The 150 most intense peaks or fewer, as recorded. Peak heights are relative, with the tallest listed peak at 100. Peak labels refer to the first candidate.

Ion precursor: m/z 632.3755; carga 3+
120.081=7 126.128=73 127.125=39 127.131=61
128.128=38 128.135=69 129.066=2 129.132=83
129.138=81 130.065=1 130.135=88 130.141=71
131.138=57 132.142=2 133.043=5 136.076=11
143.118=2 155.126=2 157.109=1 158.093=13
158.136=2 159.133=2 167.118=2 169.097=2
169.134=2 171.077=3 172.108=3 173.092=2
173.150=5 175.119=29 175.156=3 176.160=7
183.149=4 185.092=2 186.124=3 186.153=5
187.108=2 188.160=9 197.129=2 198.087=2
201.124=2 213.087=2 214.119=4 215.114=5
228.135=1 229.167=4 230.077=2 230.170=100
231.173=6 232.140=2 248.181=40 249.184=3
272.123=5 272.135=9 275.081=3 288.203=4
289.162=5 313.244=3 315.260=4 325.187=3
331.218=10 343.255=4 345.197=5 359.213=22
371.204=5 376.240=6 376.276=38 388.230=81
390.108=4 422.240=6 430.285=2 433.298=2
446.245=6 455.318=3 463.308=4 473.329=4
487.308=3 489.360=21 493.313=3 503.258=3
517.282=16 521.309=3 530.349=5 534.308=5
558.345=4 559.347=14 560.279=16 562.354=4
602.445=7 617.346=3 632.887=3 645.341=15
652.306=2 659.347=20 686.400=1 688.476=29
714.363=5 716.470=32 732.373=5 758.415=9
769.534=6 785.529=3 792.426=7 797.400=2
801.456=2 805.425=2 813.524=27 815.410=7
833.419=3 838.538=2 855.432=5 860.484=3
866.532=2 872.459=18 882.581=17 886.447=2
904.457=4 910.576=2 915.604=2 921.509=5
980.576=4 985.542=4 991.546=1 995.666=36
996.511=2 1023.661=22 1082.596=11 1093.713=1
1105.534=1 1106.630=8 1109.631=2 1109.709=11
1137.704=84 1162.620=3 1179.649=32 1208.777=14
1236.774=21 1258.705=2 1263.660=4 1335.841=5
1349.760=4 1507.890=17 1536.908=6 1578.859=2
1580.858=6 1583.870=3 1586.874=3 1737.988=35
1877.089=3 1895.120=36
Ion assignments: y1 +R at 175.119, y2 +G at 232.140, y3 +G at 289.162, y4 +V at 388.230, y5 +D at 503.258, y6 +G at 560.279, y7 +V at 659.347, y8 +V at 758.415, y9 +N at 872.459, y10 +I at 985.542, y11 +P at 1082.596, y12 +P at 1179.649, y13 +K(+229.16) at 1536.908, b1 +(+229.16)-E at 359.213, b2 +K(+229.16) at 716.470, b3 +P at 813.524, b4 +P at 910.576, b5 +I at 1023.661, b6 +N at 1137.704, b7 +V at 1236.774, b8 +V at 1335.841, b10 +GD at 1507.890, y1-H2O at 157.109, y1-NH3 at 158.093, y2-NH3 at 215.114, y3-NH3 at 272.135, y4-NH3 at 371.204, y9-NH3 at 855.432, y12-NH3 at 1162.620, a1 at 331.218, a2 at 688.476, a3 at 785.529, a4 at 882.581, a5 at 995.666, a6 at 1109.709, a7 at 1208.777, precursor at 1895.120, int NV-CO at 186.124, int NV at 214.119, int IN at 228.135, int VGD at 272.123, int PIN at 325.187, int PPIN at 422.240, int K(+229.16)P at 455.318, int PPINV at 521.309, tag ion at 230.170, tag reporter at 126.128, tag reporter at 127.125, tag reporter at 127.131, tag reporter at 128.128, tag reporter at 128.135, tag reporter at 129.132, tag reporter at 129.138, tag reporter at 130.135, tag reporter at 130.141, tag reporter at 131.138, tag reporter iso1 at 132.142, tag ion iso1 at 231.173
Plausible peptides:
1. (+229.16)-EK(+229.16)PPINVVGDVGGR	0.99
Modified residues: a TMT 6/10/11-plex tag on the N-terminus and a TMT 6/10/11-plex tag on K2
Chemical formula: C78[13C]8H145N21[15N]2O24
Calculated mass: 1894.1042 Da
Error: +0.3 ppm
Matched intensity: 76%
Bond coverage: 13 of 13
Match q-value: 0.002
Stretches of unproven order: none

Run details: The sample: organism: Eulimnogammarus cyaneus; material: whole body; mixed conditions: heat shock (24.6 °C, 24 h), control 6 °C before and after exposition, pooled reference. Protease: trypsin. The instrument used was Q Exactive. Processing: isotope clusters collapsed and converted to charge 1; other peaks left as measured.